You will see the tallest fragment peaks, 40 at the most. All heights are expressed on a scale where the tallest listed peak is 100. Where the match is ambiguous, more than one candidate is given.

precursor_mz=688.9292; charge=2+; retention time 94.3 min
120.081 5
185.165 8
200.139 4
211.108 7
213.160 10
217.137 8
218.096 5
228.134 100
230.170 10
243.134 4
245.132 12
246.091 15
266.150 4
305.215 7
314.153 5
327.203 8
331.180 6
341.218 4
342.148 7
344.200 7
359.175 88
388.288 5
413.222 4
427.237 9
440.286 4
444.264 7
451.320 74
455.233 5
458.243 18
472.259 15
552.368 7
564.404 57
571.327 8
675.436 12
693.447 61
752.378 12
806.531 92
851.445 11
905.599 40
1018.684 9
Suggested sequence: INMLVIELK[+304.2071]
Confidence: firm, 99%
Modified residues: a TMTpro tag on K9 | Monoisotopic mass: 1375.8433 Da | Precursor error: +0.4 ppm | Share of listed intensity explained: 89% | Bond coverage: 7 of 8 | Measured neutral mass: 1375.844 Da | Stretches of unproven order: I1-N2
Peak identities: internal LV-28 at 185.17 | a2 at 200.14 | b2-17 at 211.11 | internal LV at 213.16 | internal ML-28 at 217.14 | internal NM-28 at 218.10 | b2 at 228.13 | internal IE at 243.13 | internal ML at 245.13 | internal NM at 246.09 | intact tag at 305.22 | a3 at 331.18 | b3-17 at 342.15 | internal MLV at 344.20 | b3 at 359.18 | a4 at 444.26 | y1 at 451.32 | b4-17 at 455.23 | internal NMLV at 458.24 | b4 at 472.26 | y2 at 564.40 | b5 at 571.33 | y3-18 at 675.44 | y3 at 693.45 | y4 at 806.53 | y5 at 905.60 | y6 at 1018.68

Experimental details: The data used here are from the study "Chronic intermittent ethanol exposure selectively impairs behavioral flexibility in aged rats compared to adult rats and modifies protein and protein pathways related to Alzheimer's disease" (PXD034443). The sample was sourced from Rattus norvegicus. Conditions of this sample: material: hippocampus; time: young adult (8 weeks old at start); tmt mix: ethanol gavage and water gavage rats; fraction: 9. The digestion used trypsin. Data acquired on Q Exactive HF.